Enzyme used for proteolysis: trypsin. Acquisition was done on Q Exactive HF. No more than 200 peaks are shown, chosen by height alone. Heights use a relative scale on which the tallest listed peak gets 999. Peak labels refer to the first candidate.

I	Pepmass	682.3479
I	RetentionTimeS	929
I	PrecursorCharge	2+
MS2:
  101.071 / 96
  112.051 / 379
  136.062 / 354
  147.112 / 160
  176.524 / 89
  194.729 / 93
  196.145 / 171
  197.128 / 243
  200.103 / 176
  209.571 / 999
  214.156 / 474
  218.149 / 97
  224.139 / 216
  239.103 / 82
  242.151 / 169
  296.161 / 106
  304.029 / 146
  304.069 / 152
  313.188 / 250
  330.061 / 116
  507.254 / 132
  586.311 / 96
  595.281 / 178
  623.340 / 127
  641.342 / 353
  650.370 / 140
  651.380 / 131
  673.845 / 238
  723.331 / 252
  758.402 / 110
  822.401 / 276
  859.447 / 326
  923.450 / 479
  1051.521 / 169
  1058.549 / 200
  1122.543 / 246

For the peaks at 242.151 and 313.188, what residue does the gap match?
Observed 71.037, residue mass 71.037, matched to alanine (A).

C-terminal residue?
Lysine, K.

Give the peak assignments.
- y(1), 147.112
- y(2), 218.149
- y(5), 595.281
- y(6), 723.331
- y(7), 822.401
- y(8), 923.450
- y(9), 1051.521
- y(10), 1122.543
- b(2), 242.151
- b(3), 313.188
- y(7)-CH4SO, 758.402
- y(8)-CH4SO, 859.447
- y(10)-CH4SO, 1058.549
- b(2)-H2O, 224.139
- b(3)-NH3, 296.161
- b(6)-H2O, 623.340
- a(1), 101.071
- a(2), 214.156
- precursor-NH3 2+, 673.845
- int. AQ, 200.103

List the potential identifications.
QLAQTVQTM[Oxidation]EAK (secure, 99%)